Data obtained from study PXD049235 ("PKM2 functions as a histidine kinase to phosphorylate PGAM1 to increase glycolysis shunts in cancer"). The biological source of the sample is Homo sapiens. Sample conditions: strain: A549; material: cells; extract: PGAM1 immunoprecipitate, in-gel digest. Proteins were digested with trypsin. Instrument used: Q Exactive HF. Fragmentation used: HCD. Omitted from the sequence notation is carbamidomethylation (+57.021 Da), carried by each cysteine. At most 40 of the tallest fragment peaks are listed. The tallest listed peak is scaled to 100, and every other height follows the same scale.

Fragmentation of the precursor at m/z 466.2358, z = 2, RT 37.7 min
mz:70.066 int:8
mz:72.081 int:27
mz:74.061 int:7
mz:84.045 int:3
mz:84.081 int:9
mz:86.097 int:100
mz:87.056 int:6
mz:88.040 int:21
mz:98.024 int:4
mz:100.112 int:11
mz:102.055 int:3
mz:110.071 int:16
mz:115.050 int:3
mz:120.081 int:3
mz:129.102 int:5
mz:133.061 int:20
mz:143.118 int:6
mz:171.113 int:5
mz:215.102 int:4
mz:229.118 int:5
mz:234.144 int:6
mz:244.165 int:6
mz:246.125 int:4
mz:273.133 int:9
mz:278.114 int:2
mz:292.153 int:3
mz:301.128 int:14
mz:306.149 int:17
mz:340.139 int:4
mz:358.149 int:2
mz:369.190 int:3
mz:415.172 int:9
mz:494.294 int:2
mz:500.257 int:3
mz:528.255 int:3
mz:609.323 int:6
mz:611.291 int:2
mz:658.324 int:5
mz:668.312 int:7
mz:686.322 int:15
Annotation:
y1 +N: 133.061
b2 +HY: 301.128
b3 +G: 358.149
b4 +G: 415.172
b5 +L: 528.255
b7 +TG: 686.322
y1-H2O: 115.050
y2-NH3: 229.118
b3-H2O: 340.139
b6-H2O: 611.291
b6-H2O++: 306.149
b7-H2O: 668.312
a2: 273.133
a5: 500.257
a7: 658.324
internal GL-CO: 143.118
internal GL: 171.113
internal YGG: 278.114
imm. T: 74.061
imm. L/I: 86.097
imm. N: 87.056
imm. H: 110.071
Best candidate: HYGGLTGLN (prob. 99%)
Precursor mass error: +1.2 ppm; Intensity explained: 67%; Bond coverage: 6 of 8; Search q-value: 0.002; Neutral mass: 930.457 Da; Termini: one end was not made by the enzyme; Order not fixed by the main ion series: H1-Y2, T6-G7